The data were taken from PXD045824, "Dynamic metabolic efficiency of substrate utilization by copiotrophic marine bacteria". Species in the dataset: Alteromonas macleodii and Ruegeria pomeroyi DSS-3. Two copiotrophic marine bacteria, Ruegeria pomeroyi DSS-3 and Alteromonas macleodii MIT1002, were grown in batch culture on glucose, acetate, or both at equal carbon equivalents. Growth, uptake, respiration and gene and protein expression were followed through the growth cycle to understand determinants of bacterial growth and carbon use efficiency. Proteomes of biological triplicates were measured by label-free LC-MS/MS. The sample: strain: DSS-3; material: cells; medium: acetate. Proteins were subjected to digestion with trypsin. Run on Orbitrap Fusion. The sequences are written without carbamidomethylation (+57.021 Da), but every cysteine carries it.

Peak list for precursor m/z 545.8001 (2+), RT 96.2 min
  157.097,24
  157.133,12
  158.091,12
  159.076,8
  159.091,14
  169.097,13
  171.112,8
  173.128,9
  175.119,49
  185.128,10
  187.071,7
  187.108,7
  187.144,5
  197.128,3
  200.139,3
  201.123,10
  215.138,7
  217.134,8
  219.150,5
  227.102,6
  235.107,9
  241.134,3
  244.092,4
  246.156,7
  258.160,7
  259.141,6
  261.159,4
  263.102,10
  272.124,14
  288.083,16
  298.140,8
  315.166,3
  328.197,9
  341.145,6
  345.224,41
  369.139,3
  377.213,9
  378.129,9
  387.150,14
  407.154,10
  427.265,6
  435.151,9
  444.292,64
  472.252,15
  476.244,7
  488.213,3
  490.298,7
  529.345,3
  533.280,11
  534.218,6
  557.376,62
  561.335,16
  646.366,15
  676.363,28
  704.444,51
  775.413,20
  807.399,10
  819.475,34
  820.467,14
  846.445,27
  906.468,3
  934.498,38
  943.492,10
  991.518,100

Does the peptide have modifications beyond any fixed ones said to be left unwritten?
None.

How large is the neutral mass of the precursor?
It is 1089.586 Da, since (m/z − 1.00728) × 2 gives that value.

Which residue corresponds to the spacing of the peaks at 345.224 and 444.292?
The match is valine (V): gap 99.068, residue mass 99.068.

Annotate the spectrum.
m/z 175.119: y1 +R
m/z 345.224: y3 +GL
m/z 444.292: y4 +V
m/z 557.376: y5 +I
m/z 704.444: y6 +F
m/z 819.475: y7 +D
m/z 934.498: y8 +D
m/z 991.518: y9 +G
m/z 157.097: b2 +VG
m/z 272.124: b3 +D
m/z 387.150: b4 +D
m/z 534.218: b5 +F
m/z 158.091: y1-NH3
m/z 328.197: y3-NH3
m/z 427.265: y4-NH3
m/z 369.139: b4-H2O
m/z 171.112: internal-GL
m/z 235.107: internal-DF-CO
m/z 261.159: internal-FI
m/z 263.102: internal-DF
m/z 288.083: internal-GDD
m/z 378.129: internal-DDF
m/z 435.151: internal-GDDF

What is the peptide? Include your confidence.
VGDDFIVGLR
ID confidence: 0.99

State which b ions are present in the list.
b2, b3, b4 and b5.

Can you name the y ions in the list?
y1, y3, y4, y5, y6, y7, y8 and y9.

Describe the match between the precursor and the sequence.
Theory gives m/z 545.7982; the error is then +3.5 ppm.

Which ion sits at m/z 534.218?
m/z 534.218 is b5: the first 5 residues (VGDDF), charge 1+.